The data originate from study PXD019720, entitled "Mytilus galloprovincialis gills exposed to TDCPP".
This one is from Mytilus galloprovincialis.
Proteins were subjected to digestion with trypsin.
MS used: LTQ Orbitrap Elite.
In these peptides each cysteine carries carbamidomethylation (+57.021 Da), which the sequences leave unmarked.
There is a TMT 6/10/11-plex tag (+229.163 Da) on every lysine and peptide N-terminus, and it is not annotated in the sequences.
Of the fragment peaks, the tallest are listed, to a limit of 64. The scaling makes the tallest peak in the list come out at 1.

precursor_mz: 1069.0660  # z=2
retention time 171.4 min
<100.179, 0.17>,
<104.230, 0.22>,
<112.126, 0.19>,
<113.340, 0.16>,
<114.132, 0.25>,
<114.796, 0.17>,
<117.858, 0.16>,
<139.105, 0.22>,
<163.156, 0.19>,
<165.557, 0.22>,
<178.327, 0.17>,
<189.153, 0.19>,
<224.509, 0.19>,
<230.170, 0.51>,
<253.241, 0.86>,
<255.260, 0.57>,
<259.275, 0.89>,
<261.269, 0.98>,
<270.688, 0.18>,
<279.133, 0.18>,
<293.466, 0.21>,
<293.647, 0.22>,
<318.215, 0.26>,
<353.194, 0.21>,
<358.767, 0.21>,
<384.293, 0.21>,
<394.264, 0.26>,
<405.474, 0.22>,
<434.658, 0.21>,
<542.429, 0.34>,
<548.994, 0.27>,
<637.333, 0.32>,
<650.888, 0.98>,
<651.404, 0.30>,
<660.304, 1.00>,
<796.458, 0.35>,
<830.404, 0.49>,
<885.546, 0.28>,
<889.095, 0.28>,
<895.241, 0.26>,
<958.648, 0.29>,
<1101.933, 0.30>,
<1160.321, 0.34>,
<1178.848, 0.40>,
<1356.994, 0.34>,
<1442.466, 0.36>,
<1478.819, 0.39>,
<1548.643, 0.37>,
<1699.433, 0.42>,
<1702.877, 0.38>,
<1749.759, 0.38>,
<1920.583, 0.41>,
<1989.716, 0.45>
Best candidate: EADDIGPTAELAYWK [60%] or none of these [40%]
Ions assigned: b4 = 660.304 | intact tag = 230.170 | b6 = 830.404 | y4 = 796.458